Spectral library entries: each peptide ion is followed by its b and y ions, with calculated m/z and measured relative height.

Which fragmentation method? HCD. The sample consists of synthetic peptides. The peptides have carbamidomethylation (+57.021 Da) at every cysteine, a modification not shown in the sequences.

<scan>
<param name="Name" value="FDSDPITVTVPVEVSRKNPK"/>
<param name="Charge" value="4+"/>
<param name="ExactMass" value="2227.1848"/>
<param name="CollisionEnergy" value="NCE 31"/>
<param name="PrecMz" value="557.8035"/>
<Mz>147.113 244.166 263.103 350.135 358.208 385.228 414.756 418.251 465.162 479.277 486.303 528.812 562.214 577.338 588.684 626.872 675.298 677.396 726.930 729.437 776.346 777.454 828.505 875.415 882.523 957.548 976.462 1056.616 1153.669</Mz>
<y>4 9 7 1 2 8 1 1 10 3 1 3 14 100 1 12 7 28 10 2 4 14 2 1 1 3 1 1 7</y>
<ann>"y1" "y2" "b2" "b3" "y3" "y10(3+)" "y7(2+)" "y11(3+)" "b4" "y8(2+)" "y4" "y9(2+)" "b5" "y10(2+)" "y16(3+)" "y11(2+)" "b6" "y12(2+)" "y13(2+)" "y6" "b7" "y14(2+)" "y7" "b8" "y16(2+)" "y8" "b9" "y9" "y10"</ann>
</scan>

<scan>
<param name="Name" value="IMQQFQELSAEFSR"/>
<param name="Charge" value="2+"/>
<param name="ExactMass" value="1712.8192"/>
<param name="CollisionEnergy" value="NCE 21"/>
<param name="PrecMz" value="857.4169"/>
<Mz>175.119 245.132 262.151 373.190 409.219 501.249 538.262 607.296 609.299 648.317 671.325 696.331 735.355 776.376 800.875 809.415 905.419 938.458 1018.503 1066.516 1105.535 1176.572 1213.585 1305.614 1341.643 1452.683 1469.702 1539.715</Mz>
<y>7 16 19 31 29 27 31 2 35 32 7 80 100 16 27 39 22 46 28 61 10 7 56 11 43 10 13 2</y>
<ann>"y1" "b2" "y2" "b3" "y3" "b4" "y4" "y10(2+)" "y5" "b5" "y11(2+)" "y6" "y12(2+)" "b6" "y13(2+)" "y7" "b7" "y8" "b8" "y9" "b9" "b10" "y10" "b11" "y11" "b12" "y12" "b13"</ann>
</scan>

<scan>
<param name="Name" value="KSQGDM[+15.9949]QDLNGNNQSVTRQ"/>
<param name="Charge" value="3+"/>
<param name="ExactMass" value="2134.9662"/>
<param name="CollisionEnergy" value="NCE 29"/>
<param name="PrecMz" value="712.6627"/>
<Mz>147.076 216.134 303.178 332.142 344.193 359.696 396.171 401.214 404.225 416.717 453.685 473.739 503.294 510.227 516.241 559.271 567.248 590.326 595.759 615.813 652.780 663.277 709.802 718.384 773.831 791.335 817.347 832.427 906.362 946.470 995.456 1003.492 1019.446 1117.534 1133.489 1190.511 1230.619 1304.554</Mz>
<y>16 4 26 4 12 2 2 2 59 6 24 2 38 6 13 4 7 100 14 2 3 10 11 37 8 14 3 27 44 11 7 22 21 19 11 2 2 3</y>
<ann>"y1" "b2" "y2" "b6(2+)" "b3" "y6(2+)" "b7(2+)" "b4" "y3" "y7(2+)" "b8(2+)" "y8(2+)" "y4" "b9(2+)" "b5" "y10(2+)" "b10(2+)" "y5" "b11(2+)" "y11(2+)" "b12(2+)" "b6" "b13(2+)" "y6" "b14(2+)" "b7" "b15(2+)" "y7" "b8" "y8" "b18(2+)" "y9" "b9" "y10" "b10" "b11" "y11" "b12"</ann>
</scan>